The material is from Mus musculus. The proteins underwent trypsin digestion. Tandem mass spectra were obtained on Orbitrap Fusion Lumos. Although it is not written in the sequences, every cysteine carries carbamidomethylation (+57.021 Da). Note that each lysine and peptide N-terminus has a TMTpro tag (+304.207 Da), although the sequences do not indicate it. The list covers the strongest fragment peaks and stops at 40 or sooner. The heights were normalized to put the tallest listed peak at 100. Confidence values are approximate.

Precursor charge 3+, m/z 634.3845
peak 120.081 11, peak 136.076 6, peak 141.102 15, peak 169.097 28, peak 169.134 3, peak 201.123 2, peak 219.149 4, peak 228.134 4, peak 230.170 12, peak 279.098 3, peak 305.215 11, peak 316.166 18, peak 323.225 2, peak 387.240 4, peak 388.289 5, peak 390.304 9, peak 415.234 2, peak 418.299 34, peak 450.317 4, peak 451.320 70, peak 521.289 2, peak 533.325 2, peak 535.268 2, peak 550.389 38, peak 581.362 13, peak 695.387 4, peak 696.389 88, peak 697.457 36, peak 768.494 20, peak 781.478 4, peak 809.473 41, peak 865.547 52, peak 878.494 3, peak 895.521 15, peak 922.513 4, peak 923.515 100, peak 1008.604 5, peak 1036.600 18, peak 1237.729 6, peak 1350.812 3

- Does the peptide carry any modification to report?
  Nope.

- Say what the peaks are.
  imm. F	120.081
imm. Y	136.076
internal PA-CO	141.102
internal PA	169.097
internal LN	228.134
internal YD	279.098
tag ion	305.215
internal PAF	316.166
a1+	390.304
internal PAFV	415.234
b1+	418.299
y1+	451.320
y2+	550.389
b2+	581.362
b3+	696.389
y3+	697.457
y4+	768.494
a4+	781.478
b4+	809.473
y5+	865.547
a5+	895.521
b5+	923.515
a6+	1008.604
b6+	1036.600

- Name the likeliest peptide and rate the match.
  IYDLNIPAFVK [near certain]

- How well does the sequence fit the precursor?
  The m/z should be 634.3846 in theory, so the error is -0.1 ppm.

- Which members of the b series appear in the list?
  b1, b2, b3, b4, b5 and b6.

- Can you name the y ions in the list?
  y1, y2, y3, y4 and y5.

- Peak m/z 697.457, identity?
  The ion y3+ accounts for m/z 697.457: the last 3 residues (FVK), charge 1+.